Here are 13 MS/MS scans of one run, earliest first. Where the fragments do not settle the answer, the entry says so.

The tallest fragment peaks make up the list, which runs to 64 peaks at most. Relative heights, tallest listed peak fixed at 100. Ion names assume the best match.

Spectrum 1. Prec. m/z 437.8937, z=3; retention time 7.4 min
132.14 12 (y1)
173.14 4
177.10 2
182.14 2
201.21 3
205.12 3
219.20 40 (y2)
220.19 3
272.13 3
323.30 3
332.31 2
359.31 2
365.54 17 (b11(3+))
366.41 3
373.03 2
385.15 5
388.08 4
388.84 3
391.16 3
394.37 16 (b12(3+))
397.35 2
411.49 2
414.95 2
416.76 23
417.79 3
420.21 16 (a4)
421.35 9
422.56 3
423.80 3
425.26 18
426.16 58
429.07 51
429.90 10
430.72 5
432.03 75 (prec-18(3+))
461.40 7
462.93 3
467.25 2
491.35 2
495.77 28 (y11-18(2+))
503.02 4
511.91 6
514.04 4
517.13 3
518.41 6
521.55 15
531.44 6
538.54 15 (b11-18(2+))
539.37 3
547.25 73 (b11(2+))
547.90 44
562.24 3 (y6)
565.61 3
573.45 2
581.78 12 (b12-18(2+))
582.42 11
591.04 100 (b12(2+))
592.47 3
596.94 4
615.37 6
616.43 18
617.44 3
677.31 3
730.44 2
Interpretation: RFSGSKSGNTASL 0.99
Modifications: none
Neutral mass: 1310.659 Da
Residues whose order the peaks leave open: R1-S7, G8-A11

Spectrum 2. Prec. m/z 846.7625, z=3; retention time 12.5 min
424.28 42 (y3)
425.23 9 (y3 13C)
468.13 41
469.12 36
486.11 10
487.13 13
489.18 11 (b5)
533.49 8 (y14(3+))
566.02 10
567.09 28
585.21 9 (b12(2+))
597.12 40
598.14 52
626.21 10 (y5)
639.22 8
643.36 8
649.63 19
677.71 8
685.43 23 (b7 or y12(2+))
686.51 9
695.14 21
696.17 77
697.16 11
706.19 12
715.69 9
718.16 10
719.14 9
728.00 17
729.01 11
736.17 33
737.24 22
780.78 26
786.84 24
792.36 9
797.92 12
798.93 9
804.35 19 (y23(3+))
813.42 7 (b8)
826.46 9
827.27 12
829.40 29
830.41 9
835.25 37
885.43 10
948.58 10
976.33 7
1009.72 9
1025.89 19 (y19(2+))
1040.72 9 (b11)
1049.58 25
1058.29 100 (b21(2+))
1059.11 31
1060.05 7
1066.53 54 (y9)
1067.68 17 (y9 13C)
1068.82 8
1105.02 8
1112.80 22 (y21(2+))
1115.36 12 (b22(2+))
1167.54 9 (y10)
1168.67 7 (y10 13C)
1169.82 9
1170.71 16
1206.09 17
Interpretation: KADSSPVKAGVETTTPSKQSN[Deamidated]NKY 0.65; or KADSSPVKAGVETTTPSKQSNN[Deamidated]KY 0.30; or KADSSPVKAGVETTTPSKQ[Deamidated]SNNKY 0.05
Neutral mass: 2537.266 Da

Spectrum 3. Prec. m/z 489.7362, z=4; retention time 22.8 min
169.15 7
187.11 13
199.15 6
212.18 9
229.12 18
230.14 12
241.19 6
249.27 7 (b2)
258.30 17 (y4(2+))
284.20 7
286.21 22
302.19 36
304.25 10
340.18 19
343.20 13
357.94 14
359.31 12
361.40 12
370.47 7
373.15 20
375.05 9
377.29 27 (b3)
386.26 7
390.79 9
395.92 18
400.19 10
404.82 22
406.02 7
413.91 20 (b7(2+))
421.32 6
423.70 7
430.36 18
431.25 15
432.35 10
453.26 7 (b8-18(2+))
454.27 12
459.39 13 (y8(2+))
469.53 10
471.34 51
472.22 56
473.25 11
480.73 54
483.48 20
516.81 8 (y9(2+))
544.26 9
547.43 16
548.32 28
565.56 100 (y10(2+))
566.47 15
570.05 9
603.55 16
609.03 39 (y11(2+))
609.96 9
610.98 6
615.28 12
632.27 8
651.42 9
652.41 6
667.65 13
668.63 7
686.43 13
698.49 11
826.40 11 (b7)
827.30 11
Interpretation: FTKC[Carbamidomethyl]DSSPDSAEDVRKL picked at isotope +1 0.99
Modifications: carbamidomethylation on C4
Neutral mass: 1954.916 Da (M+1 peak)
Residues whose order the peaks leave open: F1-T2, C4-S6, S10-D13, V14-L17

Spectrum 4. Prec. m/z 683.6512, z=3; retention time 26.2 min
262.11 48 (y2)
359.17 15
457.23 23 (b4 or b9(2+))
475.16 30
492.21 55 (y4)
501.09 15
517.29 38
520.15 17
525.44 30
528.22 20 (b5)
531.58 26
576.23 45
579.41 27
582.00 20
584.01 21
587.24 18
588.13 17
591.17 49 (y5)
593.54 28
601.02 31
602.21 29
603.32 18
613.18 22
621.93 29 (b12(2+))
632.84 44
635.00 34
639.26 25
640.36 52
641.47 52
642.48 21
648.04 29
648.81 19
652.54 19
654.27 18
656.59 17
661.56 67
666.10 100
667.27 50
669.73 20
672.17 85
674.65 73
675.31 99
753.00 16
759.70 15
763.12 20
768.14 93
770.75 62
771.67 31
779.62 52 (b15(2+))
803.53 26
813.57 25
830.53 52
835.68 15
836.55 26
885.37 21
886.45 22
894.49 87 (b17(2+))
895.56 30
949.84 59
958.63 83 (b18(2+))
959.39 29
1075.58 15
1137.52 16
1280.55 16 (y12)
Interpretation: KVDNALQSGNSQESVTEQD 0.99
Modifications: none
Neutral mass: 2047.932 Da
Residues whose order the peaks leave open: K1-A5, L6-Q7, S8-Q12, E13-S14, T16-E17

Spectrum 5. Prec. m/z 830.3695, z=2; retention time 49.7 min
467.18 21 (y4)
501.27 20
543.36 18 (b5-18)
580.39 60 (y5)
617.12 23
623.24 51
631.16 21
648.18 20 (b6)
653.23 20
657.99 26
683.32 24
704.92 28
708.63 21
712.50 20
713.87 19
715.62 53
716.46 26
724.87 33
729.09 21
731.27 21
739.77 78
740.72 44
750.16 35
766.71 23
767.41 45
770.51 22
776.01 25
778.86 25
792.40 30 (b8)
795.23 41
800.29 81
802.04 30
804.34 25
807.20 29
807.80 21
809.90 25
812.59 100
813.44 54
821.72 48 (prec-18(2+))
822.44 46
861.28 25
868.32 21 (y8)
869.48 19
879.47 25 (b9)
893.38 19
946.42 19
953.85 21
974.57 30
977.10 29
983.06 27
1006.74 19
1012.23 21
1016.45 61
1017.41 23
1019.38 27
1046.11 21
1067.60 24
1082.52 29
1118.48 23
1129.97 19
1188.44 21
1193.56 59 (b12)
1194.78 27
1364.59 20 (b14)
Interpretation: VTISC[Carbamidomethyl]SGSSSNIGNNY 0.90
Modifications: carbamidomethylation on C5
Neutral mass: 1658.724 Da
Residues whose order the peaks leave open: V1-S6, G7-S8, S10-N11, G13-N14, N15-Y16

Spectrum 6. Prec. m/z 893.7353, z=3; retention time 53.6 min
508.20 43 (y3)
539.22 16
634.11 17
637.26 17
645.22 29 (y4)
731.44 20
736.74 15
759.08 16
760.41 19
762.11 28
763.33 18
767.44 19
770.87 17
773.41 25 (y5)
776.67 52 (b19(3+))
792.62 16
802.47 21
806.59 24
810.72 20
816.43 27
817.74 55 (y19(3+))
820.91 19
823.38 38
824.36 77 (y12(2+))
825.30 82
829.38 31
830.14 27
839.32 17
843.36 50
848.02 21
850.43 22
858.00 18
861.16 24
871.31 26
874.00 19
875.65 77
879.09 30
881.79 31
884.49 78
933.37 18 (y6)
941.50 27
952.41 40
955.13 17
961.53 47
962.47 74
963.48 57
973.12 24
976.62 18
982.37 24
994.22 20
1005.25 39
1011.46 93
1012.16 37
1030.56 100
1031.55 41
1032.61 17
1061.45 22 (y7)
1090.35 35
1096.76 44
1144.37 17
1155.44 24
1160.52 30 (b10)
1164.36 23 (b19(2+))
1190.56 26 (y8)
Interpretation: LDNVRC[Carbamidomethyl]SGEEQSLEQC[Carbamidomethyl]QHRFW picked at isotope +1 0.90
Modifications: carbamidomethylation on C6 and carbamidomethylation on C16
Neutral mass: 2678.184 Da (M+1 peak)
Residues whose order the peaks leave open: L1-D2, N3-E9, Q11-L13, F20-W21

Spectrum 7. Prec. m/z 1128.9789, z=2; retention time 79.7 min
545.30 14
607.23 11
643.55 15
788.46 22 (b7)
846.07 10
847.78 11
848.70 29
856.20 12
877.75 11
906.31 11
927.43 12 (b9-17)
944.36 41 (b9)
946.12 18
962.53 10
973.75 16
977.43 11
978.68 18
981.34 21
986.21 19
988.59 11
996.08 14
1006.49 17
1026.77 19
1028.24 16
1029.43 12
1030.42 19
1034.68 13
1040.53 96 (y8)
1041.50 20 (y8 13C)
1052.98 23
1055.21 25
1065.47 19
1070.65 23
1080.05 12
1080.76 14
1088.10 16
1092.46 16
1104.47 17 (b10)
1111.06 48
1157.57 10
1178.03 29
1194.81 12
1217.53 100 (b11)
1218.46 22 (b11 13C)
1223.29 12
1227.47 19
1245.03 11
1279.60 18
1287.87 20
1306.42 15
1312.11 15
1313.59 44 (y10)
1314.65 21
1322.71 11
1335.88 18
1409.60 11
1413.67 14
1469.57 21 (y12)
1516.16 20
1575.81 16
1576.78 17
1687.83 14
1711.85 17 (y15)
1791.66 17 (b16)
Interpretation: C[Carbamidomethyl]KEQGGQGVC[Carbamidomethyl]LPNYEATC[Carbamidomethyl]W 0.90
Modifications: carbamidomethylation on C1, carbamidomethylation on C10 and carbamidomethylation on C18
Neutral mass: 2255.943 Da
Residues whose order the peaks leave open: C1-Q4, G5-Q7, G8-V9, P12-A16, T17-W19

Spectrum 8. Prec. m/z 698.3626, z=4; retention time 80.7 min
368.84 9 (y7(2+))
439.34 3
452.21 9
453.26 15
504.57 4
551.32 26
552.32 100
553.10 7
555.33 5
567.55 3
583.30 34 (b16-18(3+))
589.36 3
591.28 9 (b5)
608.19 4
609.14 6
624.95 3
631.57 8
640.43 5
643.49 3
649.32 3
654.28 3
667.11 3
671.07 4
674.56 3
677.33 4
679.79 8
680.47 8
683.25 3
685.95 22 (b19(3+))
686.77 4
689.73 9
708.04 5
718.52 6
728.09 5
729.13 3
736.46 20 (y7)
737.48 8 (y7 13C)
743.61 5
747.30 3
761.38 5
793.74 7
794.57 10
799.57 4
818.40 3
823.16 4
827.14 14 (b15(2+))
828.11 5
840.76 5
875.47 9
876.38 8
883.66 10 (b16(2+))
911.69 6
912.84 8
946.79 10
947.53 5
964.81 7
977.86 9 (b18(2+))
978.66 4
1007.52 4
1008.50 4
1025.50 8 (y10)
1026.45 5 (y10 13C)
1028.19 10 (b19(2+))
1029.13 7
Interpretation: KHLIVTPSGC[Carbamidomethyl]GEQNMIGMTPTVIAVH 0.90
Modifications: carbamidomethylation on C10
Neutral mass: 2789.421 Da
Residues whose order the peaks leave open: K1-V5, T6-M15, G17-M18, P20-H26

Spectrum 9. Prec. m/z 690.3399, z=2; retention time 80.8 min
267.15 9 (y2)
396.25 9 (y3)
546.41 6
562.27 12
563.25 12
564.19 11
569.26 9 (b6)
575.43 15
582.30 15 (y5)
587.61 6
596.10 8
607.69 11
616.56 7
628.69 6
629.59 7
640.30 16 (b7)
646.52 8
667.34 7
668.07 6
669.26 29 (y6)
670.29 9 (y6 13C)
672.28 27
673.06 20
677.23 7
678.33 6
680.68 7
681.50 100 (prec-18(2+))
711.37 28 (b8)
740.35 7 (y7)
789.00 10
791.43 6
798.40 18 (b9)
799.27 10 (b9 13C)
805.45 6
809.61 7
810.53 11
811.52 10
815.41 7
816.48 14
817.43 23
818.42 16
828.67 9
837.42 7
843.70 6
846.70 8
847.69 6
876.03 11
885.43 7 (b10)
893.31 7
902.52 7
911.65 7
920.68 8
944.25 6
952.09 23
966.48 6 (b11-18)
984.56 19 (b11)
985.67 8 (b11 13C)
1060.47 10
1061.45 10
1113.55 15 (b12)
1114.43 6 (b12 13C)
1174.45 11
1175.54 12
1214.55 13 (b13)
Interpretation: VLPN[Deamidated]GSAASSVETF 0.90
Modifications: deamidation on N4
Neutral mass: 1378.665 Da
Residues whose order the peaks leave open: V1-S6

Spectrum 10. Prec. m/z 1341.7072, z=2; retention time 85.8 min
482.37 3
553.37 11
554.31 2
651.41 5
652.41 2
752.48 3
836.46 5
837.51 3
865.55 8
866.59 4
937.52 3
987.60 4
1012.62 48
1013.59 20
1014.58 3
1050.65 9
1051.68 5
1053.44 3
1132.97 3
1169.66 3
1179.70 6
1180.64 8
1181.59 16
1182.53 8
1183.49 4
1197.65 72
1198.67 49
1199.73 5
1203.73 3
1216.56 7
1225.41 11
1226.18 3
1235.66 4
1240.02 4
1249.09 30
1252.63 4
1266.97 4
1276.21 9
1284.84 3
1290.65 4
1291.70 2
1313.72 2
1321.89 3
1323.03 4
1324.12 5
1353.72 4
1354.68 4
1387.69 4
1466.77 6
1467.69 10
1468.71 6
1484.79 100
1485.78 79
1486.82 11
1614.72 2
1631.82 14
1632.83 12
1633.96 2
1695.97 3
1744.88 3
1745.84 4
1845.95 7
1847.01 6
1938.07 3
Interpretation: no reliable match
Neutral mass: 2681.400 Da

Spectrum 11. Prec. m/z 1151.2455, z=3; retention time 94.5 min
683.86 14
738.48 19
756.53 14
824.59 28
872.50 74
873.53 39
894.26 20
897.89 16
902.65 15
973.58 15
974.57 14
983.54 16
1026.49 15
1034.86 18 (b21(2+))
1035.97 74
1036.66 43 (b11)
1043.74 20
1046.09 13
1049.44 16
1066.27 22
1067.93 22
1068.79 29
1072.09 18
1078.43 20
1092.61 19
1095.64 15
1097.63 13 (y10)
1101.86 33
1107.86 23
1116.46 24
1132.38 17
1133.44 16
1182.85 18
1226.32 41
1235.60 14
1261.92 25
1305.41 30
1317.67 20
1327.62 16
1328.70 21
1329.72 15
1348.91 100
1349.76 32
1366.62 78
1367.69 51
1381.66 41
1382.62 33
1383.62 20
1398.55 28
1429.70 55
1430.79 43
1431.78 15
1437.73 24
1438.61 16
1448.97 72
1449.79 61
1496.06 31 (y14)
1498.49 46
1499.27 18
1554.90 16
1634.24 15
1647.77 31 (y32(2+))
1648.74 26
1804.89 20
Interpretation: GVRPSQGGEAPREVTSDSGSIVVSGLTPGVEYVY picked at isotope +2 0.50
Neutral mass: 3450.715 Da (M+2 peak)

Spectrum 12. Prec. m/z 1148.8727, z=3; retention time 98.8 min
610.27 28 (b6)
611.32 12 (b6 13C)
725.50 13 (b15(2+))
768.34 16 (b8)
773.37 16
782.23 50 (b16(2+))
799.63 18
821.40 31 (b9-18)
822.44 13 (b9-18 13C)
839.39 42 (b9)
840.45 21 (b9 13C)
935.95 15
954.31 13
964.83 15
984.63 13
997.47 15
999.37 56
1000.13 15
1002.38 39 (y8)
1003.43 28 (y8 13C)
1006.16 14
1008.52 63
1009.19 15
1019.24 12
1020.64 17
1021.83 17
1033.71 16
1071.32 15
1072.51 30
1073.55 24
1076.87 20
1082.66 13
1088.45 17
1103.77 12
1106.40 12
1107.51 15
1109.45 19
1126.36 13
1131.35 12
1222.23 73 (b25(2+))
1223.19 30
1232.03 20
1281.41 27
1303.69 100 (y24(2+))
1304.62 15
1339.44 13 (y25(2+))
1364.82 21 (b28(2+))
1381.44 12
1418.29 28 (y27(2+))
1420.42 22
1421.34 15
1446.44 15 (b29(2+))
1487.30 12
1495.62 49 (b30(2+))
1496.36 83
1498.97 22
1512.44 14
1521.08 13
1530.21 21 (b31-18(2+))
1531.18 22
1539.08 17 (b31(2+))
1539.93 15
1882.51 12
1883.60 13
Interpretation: TQPPSVSAAPGQKVTISC[Carbamidomethyl]SGSSSN[Deamidated]IGNNYVSWY 0.65; or TQPPSVSAAPGQ[Deamidated]KVTISC[Carbamidomethyl]SGSSSNIGNNYVSWY 0.10
Neutral mass: 3443.596 Da

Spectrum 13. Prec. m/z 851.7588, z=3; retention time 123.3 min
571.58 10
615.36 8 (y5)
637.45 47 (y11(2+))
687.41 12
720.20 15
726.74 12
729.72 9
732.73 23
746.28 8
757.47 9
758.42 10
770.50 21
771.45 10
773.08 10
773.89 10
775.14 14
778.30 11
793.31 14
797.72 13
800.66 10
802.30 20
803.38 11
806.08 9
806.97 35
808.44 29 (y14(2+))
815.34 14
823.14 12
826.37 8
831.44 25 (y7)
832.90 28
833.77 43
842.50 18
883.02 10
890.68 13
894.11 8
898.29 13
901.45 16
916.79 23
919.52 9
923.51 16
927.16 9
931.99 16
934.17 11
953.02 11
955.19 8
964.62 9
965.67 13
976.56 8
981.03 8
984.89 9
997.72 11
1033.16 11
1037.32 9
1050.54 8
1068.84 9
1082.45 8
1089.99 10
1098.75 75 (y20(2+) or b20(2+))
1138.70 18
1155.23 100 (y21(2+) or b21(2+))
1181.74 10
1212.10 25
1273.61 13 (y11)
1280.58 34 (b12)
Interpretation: EDIPPADLSDQVPDTESETRILL 0.90
Modifications: none
Neutral mass: 2552.255 Da
Residues whose order the peaks leave open: E1-S9, D10-V12, P13-E16, S17-E18, T19-L23

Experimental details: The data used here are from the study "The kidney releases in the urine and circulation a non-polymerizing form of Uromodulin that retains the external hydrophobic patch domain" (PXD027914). The specimen is from Homo sapiens. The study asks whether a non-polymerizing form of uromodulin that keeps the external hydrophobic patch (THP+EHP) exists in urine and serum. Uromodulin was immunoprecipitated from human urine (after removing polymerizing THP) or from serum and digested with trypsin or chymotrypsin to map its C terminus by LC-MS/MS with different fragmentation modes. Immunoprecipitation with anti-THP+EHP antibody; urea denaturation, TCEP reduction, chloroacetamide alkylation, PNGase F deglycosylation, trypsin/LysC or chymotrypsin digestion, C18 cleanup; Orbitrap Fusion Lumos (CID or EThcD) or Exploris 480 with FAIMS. Sample details: method: Orbitrap Fusion Lumos, chymotrypsin digest, CID. The digesting enzyme was chymotrypsin. For these spectra the fragmentation method was CID. MS2 resolution: low (0.5 m/z tolerance).